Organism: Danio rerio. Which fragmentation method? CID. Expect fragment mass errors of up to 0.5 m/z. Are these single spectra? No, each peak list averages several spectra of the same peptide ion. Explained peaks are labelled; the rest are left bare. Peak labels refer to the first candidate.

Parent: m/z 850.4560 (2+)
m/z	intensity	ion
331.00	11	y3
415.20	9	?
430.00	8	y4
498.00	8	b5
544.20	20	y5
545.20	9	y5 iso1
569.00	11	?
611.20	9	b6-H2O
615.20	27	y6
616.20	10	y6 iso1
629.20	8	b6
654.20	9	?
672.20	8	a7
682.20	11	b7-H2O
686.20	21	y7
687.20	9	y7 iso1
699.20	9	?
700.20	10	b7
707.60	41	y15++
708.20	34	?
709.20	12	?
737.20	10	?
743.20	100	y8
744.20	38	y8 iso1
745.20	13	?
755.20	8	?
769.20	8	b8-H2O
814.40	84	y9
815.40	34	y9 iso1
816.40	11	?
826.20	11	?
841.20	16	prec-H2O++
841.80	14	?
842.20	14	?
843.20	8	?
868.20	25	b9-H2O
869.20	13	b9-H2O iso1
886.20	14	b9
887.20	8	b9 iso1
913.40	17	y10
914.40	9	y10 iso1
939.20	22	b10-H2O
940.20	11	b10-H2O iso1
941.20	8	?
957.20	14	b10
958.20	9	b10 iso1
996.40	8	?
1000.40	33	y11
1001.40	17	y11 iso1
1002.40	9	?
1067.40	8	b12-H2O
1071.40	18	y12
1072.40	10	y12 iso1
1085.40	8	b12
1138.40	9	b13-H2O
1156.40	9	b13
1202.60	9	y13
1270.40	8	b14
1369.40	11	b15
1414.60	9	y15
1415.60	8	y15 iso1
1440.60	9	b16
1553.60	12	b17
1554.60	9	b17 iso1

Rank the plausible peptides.
ITAPDMASVAGAANVAIK, probability 0.99